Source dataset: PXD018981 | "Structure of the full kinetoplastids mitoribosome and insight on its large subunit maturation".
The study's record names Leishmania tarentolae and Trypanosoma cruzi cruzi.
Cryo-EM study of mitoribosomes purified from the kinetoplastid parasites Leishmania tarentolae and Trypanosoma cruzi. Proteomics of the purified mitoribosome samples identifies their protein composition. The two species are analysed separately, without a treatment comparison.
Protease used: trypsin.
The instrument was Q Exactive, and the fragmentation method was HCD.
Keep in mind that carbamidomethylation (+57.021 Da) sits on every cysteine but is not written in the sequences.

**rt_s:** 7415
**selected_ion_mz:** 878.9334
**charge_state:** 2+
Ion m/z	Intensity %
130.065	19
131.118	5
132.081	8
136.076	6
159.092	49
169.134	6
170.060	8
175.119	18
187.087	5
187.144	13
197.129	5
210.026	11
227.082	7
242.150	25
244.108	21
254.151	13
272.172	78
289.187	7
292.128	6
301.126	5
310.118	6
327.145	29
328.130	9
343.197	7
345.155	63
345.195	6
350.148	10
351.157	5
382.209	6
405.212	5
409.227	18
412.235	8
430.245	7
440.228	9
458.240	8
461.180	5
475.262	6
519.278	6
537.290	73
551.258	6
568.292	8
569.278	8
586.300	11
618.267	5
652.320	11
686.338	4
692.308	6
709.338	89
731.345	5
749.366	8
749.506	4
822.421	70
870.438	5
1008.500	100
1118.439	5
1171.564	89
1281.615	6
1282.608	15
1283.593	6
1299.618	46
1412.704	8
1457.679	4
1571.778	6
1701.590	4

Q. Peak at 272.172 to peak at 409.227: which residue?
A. Gap 137.055: histidine (H), residue mass 137.059.

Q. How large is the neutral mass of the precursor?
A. 1755.852 Da = 2 × (m/z − 1.00728).

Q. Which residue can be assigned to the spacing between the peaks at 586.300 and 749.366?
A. The two peaks differ by 163.066; this matches tyrosine (Y), residue mass 163.063.

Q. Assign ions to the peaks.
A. 175.119 [y1 +R] | 272.172 [y2 +P] | 409.227 [y3 +H] | 537.290 [y4 +Q] | 652.320 [y5 +D] | 709.338 [y6 +G] | 822.421 [y7 +L] | 1008.500 [y8 +W] | 1171.564 [y9 +Y] | 1299.618 [y10 +Q] | 1412.704 [y11 +L] | 244.108 [b2 +WG] | 345.155 [b3 +T] | 458.240 [b4 +L] | 586.300 [b5 +Q] | 749.366 [b6 +Y] | 519.278 [y4-H2O] | 692.308 [y6-NH3] | 1281.615 [y10-H2O] | 1282.608 [y10-NH3] | 327.145 [b3-H2O] | 440.228 [b4-H2O] | 568.292 [b5-H2O] | 569.278 [b5-NH3] | 731.345 [b6-H2O] | 430.245 [a4] | 242.150 [int. LQ] | 292.128 [int. QY] | 343.197 [int. TLQ] | 350.148 [int. YW] | 405.212 [int. LQY] | 136.076 [imm(Y)] | 159.092 [imm(W)]

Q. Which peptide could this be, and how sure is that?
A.
* WGTLQYWLGDQHPR	0.99

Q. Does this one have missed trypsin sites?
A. No missed cleavages.

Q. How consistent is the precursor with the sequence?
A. The error is +2.3 ppm, given a calculated m/z of 878.9313.